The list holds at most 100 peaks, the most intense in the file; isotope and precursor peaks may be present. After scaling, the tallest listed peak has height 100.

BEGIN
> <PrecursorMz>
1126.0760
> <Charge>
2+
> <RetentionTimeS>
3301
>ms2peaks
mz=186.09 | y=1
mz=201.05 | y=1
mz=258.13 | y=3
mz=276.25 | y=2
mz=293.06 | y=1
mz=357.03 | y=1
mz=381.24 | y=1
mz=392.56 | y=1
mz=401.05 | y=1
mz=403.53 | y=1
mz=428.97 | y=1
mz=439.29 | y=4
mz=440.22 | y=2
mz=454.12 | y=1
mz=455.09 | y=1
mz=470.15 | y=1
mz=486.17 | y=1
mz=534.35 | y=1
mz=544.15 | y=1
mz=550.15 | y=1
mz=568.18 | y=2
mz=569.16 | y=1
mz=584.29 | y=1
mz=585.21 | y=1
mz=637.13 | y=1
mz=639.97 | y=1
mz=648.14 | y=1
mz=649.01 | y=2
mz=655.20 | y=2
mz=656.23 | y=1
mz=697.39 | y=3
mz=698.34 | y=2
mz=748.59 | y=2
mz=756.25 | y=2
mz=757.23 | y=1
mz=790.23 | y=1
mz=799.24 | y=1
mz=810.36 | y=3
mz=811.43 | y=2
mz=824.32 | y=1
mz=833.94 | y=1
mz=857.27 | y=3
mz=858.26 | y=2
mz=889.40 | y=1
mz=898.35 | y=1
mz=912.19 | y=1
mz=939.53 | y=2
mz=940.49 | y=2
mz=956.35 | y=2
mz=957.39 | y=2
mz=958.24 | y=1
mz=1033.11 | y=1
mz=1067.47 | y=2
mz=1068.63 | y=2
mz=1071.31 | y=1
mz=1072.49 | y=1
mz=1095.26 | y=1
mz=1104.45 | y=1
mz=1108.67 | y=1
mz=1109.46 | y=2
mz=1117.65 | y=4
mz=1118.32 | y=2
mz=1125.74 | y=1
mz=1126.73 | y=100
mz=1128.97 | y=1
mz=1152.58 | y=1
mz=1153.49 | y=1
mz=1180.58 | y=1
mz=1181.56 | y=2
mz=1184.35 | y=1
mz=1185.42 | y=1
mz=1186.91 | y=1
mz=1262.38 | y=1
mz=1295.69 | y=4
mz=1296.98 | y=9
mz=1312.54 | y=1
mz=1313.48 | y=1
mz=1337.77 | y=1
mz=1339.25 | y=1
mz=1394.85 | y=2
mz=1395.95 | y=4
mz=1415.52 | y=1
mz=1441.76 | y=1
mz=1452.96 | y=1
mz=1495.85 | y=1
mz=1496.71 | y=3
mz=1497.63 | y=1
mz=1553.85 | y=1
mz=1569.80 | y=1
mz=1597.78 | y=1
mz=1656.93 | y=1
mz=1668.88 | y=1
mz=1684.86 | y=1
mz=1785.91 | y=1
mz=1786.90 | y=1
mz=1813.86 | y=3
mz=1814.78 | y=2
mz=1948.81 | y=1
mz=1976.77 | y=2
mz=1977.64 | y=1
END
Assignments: 276.25: y2 +EK, 439.29: y3 +Y, 568.18: y4 +E, 655.20: y5 +S, 756.25: y6 +T, 857.27: y7 +T, 956.35: y8 +V, 1071.31: y9 +D, 1312.54: y11 +QL, 1441.76: y12 +E, 584.29: b4, 697.39: b5 +I, 810.36: b6 +I, 939.53: b7 +E, 1067.47: b8 +Q, 1180.58: b9 +L, 1295.69: b10 +D, 1394.85: b11 +V, 1495.85: b12 +T, 748.59: b12^2, 258.13: y2-H2O, 550.15: y4-H2O, 637.13: y5-H2O, 186.09: a1, 1152.58: a9, 569.16: y4+i, 656.23: y5+i, 757.23: y6+i, 858.26: y7+i, 940.49: b7+i
Peptide candidates:
  (+57.02)-RIQEIIEQLDVTTSEYEK (uncertain, 50%)
  RIQE(+57.02)IIEQLDVTTSEYEK (outside chance, 5%)
Positional isomers that this scan does not fully resolve.
Observed mass: 2250.137 Da

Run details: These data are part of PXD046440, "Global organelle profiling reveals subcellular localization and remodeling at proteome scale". The study's record names Homo sapiens and Human coronavirus OC43. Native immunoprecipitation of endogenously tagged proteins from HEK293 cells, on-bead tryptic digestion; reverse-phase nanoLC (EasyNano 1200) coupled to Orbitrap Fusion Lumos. The sample: strain: HEK293; material: cells. Proteins were subjected to digestion with trypsin. Spectra from Orbitrap Fusion Lumos, fragmentation method HCD. Expect fragment mass errors of up to 0.5 m/z.